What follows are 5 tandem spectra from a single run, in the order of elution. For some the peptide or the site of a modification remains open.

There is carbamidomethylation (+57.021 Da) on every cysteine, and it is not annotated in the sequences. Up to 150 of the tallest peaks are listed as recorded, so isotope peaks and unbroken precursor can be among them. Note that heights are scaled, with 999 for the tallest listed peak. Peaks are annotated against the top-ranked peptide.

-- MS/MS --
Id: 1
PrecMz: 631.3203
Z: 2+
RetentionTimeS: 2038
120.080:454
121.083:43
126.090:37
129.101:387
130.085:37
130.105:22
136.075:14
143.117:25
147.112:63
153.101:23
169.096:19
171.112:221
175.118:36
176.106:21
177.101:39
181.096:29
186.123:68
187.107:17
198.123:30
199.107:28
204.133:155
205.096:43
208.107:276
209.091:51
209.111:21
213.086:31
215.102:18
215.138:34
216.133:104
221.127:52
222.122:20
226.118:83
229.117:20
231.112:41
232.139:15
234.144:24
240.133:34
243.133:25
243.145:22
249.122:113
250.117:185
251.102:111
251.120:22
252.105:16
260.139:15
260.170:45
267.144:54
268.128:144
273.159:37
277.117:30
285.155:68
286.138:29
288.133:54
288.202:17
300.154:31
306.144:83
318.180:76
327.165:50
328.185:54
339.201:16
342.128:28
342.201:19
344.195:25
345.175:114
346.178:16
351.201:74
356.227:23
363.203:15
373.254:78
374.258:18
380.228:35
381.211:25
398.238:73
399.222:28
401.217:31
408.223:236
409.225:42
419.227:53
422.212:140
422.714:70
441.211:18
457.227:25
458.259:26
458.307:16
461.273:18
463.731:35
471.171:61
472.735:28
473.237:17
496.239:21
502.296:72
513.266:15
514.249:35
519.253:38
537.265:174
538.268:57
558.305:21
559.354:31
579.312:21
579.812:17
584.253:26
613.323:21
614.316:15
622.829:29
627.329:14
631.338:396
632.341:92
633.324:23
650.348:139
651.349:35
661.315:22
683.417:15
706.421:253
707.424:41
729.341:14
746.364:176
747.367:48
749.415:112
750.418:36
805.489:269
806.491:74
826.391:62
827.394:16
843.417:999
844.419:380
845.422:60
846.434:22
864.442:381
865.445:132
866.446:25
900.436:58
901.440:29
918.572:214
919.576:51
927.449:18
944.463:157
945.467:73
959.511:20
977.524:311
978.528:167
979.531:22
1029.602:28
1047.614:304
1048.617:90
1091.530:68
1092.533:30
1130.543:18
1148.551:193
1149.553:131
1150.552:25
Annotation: 260.170 (y2 +GR[Dimethyl]), 373.254 (y3 +I), 502.296 (y4 +E), 746.364 (y6 +DE), 843.417 (y7 +P), 422.212 (y7(2+)), 944.463 (y8 +T), 472.735 (y8(2+)), 1091.530 (y9 +F), 1148.551 (y10 +G), 171.112 (b2 +IG), 318.180 (b3 +F), 419.227 (b4 +T), 186.123 (y1-NH3), 243.145 (y2-NH3), 356.227 (y3-NH3), 613.323 (y5-H2O), 614.316 (y5-NH3), 729.341 (y6-NH3), 826.391 (y7-NH3), 463.731 (y8-H2O(2+)), 537.265 (y9-H2O(2+)), 1130.543 (y10-H2O), 153.101 (b2-H2O), 401.217 (b4-H2O), 143.117 (a2), 288.133 (int. GFT-H2O), 300.154 (int. EIG), 306.144 (int. GFT), 342.128 (int. PDE), 471.171 (int. PDEE), 584.253 (int. PDEEI), 120.080 (immonium F), 121.083 (immonium F iso1), 374.258 (y3 iso1), 422.714 (y7(2+) iso1), 473.237 (y8(2+) iso1), 747.367 (y6 iso1), 827.394 (y7-NH3 iso1), 844.419 (y7 iso1), 845.422 (y7 iso2), 945.467 (y8 iso1), 1092.533 (y9 iso1), 1149.553 (y10 iso1), 1150.552 (y10 iso2)
Proposed peptide: IGFTPDEEIGR[Dimethyl] [0.85]; else none of these [0.15]
Chemical formula: C56H88N14O19
Explained intensity: 38%
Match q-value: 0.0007
Organism: Flavobacterium johnsoniae
Order taken from the database: D6-E7, G10-R11

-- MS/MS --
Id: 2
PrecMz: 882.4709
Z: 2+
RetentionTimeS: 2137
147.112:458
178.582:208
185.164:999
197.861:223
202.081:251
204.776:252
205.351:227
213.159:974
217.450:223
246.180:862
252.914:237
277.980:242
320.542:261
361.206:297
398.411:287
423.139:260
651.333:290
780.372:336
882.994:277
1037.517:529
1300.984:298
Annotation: 147.112 (y1 +K), 246.180 (y2 +V), 361.206 (y3 +D), 651.333 (y5 +FE[Methyl]), 780.372 (y6 +E), 1037.517 (y8 +EK), 213.159 (b2 +VL), 185.164 (a2), 202.081 (int. NS)
Proposed peptide: VLLNSSIEKEFE[Methyl]DVK [0.80]; else none of these [0.20]

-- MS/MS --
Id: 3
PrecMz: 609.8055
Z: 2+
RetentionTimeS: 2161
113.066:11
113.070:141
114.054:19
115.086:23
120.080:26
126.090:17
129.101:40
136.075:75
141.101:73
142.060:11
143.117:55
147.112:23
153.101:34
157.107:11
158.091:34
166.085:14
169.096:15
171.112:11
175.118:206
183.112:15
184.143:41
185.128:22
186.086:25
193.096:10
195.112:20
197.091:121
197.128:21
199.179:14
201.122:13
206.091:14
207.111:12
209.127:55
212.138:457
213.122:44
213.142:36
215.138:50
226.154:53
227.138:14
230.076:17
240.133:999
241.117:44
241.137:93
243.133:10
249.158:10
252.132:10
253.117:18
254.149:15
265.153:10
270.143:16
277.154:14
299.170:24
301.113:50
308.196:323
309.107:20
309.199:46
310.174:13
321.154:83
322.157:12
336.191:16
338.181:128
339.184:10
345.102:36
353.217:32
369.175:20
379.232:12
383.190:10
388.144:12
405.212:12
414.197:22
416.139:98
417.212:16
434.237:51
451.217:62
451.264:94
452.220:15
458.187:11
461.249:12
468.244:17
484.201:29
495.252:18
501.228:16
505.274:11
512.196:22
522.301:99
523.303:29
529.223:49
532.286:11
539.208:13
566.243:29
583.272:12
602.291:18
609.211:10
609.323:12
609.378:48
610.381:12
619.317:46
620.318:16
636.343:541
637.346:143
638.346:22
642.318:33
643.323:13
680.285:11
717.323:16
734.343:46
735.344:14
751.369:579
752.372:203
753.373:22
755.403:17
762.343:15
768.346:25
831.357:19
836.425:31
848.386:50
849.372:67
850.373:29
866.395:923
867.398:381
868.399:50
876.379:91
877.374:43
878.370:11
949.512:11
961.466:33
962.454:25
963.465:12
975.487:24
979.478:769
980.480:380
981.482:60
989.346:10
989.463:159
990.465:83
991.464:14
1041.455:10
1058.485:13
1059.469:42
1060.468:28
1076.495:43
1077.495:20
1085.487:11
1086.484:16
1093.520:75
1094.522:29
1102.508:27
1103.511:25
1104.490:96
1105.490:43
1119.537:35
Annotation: 175.118 (y1 +R), 338.181 (y2 +Y), 451.264 (y3 +L), 522.301 (y4 +A), 636.343 (y5 +N), 751.369 (y6 +D), 866.395 (y7 +D), 979.478 (y8 +I), 1093.520 (y9 +N), 126.090 (b1 +[Delta:H(2)C(2)]-V), 240.133 (b2 +N), 353.217 (b3 +I), 468.244 (b4 +D), 583.272 (b5 +D), 768.346 (b7 +NA), 157.107 (y1-H2O), 158.091 (y1-NH3), 321.154 (y2-NH3), 434.237 (y3-NH3), 505.274 (y4-NH3), 619.317 (y5-NH3), 734.343 (y6-NH3), 848.386 (y7-H2O), 849.372 (y7-NH3), 961.466 (y8-H2O), 962.454 (y8-NH3), 1076.495 (y9-NH3), 336.191 (b3-NH3), 451.217 (b4-NH3), 566.243 (b5-NH3), 680.285 (b6-NH3), 212.138 (a2), 185.128 (int. AL), 186.086 (int. NA), 230.076 (int. DN), 249.158 (int. LY-CO), 277.154 (int. LY), 299.170 (int. NAL), 301.113 (int. DNA), 345.102 (int. DDN), 414.197 (int. DNAL), 416.139 (int. DDNA), 458.187 (int. NIDD), 136.075 (immonium Y), 213.142 (a2 iso1), 241.137 (b2 iso1), 322.157 (y2-NH3 iso1), 339.184 (y2 iso1), 452.220 (b4-NH3 iso1), 523.303 (y4 iso1), 620.318 (y5-NH3 iso1), 637.346 (y5 iso1), 638.346 (y5 iso2), 735.344 (y6-NH3 iso1), 752.372 (y6 iso1), 753.373 (y6 iso2), 850.373 (y7-NH3 iso1), 867.398 (y7 iso1), 868.399 (y7 iso2), 963.465 (y8-NH3 iso1), 980.480 (y8 iso1), 981.482 (y8 iso2), 1077.495 (y9-NH3 iso1), 1094.522 (y9 iso1)
Proposed peptide: [Delta:H(2)C(2)]-VNIDDNALYR [0.75]; else none of these [0.25]

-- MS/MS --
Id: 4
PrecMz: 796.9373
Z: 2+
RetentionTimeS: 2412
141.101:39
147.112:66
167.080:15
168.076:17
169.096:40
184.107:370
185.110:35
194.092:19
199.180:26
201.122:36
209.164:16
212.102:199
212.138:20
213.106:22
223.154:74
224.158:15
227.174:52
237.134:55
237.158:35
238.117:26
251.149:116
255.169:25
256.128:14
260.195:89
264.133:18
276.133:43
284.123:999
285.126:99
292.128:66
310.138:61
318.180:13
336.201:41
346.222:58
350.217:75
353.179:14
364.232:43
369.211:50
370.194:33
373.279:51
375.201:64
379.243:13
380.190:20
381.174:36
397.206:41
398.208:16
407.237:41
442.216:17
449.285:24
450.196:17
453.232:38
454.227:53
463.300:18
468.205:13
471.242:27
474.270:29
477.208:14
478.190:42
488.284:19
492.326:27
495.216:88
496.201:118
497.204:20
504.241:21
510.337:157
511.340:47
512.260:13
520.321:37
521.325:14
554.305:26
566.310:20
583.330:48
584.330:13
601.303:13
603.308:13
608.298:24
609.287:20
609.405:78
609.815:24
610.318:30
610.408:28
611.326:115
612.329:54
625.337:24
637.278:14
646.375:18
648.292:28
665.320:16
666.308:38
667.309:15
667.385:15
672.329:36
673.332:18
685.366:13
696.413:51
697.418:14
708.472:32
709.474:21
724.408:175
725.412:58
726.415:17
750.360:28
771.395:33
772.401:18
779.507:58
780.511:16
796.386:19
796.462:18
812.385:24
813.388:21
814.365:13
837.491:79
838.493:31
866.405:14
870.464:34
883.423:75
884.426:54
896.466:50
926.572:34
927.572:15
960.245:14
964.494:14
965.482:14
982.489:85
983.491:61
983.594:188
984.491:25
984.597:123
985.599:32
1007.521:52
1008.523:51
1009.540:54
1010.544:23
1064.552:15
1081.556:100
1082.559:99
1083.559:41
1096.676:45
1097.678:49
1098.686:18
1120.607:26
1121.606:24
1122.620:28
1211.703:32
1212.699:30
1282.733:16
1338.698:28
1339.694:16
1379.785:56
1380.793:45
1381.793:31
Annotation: 147.112 (y1 +K), 260.195 (y2 +L), 646.375 (y5 +KEE), 896.466 (y7 +SY), 1009.540 (y8 +I), 1122.620 (y9 +I), 1338.698 (y11 +DT), 255.169 (b2 +[Acetyl]-VL), 370.194 (b3 +D), 471.242 (b4 +T), 237.158 (b2-H2O), 453.232 (b4-H2O), 566.310 (b5-H2O), 227.174 (a2), 1010.544 (y8 iso1), 1339.694 (y11 iso1)
Proposed peptide: [Acetyl]-VLDTIISYKEELK [0.40]; else none of these [0.60]

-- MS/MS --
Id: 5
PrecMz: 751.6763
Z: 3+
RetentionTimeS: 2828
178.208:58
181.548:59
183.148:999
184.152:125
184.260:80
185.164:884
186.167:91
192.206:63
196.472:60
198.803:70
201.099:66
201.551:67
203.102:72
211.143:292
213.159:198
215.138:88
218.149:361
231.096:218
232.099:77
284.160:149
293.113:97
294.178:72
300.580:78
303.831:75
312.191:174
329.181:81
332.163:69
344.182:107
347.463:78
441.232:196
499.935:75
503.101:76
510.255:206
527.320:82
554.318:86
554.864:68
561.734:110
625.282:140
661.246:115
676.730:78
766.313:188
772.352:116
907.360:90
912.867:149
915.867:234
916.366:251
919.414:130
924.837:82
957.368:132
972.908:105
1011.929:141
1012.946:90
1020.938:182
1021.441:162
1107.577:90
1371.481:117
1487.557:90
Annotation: 218.149 (y2 +AK), 510.255 (y4 +YE), 625.282 (y5 +D), 772.352 (y6 +F), 919.414 (y7 +F), 1487.557 (y12), 915.867 (y15(2+) +TEI), 1020.938 (y17(2+) +PI), 213.159 (b2 +VL), 329.181 (y3-H2O), 907.360 (y15-NH3(2+)), 1011.929 (y17-H2O(2+)), 185.164 (a2), 294.178 (int. PIT-H2O), 312.191 (int. PIT), 344.182 (int. ITE), 441.232 (int. PITE), 554.318 (int. PITEI), 186.167 (a2 iso1), 916.366 (y15(2+) iso1), 1021.441 (y17(2+) iso1)
Proposed peptide: VLPITEIVSDNDFFDYEAK and a calcium ion in place of two protons (+37.947 Da), position not fixed by the fragments [0.40]; else none of these [0.60]

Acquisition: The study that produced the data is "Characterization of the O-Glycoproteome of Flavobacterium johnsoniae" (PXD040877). Material from Flavobacterium johnsoniae UW101 was analysed. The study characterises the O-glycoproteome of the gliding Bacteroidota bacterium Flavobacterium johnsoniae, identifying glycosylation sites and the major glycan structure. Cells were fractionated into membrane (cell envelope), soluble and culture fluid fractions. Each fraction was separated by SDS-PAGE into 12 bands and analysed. Sample details: strain: UW101; material: soluble fraction; extract: SDS-PAGE gel bands, trypsin digest. For digestion, trypsin was used. The measurements were made on Orbitrap Fusion Lumos.